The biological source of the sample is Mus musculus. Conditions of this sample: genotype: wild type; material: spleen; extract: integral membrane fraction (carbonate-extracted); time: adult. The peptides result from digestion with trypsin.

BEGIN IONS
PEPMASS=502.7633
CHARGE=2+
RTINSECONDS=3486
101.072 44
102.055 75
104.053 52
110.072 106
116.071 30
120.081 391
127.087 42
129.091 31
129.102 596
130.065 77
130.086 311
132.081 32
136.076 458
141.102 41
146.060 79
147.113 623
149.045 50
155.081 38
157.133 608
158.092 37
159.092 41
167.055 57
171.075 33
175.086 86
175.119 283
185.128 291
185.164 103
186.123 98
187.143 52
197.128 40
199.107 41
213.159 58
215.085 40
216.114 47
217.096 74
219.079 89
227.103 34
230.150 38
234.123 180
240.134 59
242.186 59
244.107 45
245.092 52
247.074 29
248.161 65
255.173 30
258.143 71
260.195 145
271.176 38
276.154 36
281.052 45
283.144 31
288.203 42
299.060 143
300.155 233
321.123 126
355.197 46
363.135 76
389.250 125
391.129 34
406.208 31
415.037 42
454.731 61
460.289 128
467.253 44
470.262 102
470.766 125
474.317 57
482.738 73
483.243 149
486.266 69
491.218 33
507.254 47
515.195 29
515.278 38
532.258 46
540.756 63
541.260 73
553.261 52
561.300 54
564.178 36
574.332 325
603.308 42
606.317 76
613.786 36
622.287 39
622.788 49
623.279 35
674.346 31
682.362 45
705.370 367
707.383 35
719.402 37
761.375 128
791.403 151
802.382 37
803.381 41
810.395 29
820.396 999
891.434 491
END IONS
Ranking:
- LADMNATIR	0.99
Elemental formula: C41H73N13O14S; Monoisotopic mass: 1003.5121 Da; Precursor error: -0.0 ppm; Intensity explained: 36%; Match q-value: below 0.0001; From protein: Ferroportin (Slc40a1, Q9JHI9); Protein positions: 170-178; Protein's organism: Mus musculus; Precursor neutral mass: 1003.512 Da; Order not fixed by the main ion series: none
Peak labels: 104.05: M immonium | 157.13: a2 | 158.09: y1-NH3 | 175.12: y1 | 185.13: b2 | 271.18: y2-NH3 | 288.20: y2 | 300.16: b3 | 389.25: y3 | 460.29: y4 | 574.33: y5 | 705.37: y6 | 802.38: y7-H2O | 820.40: y7 | 891.43: y8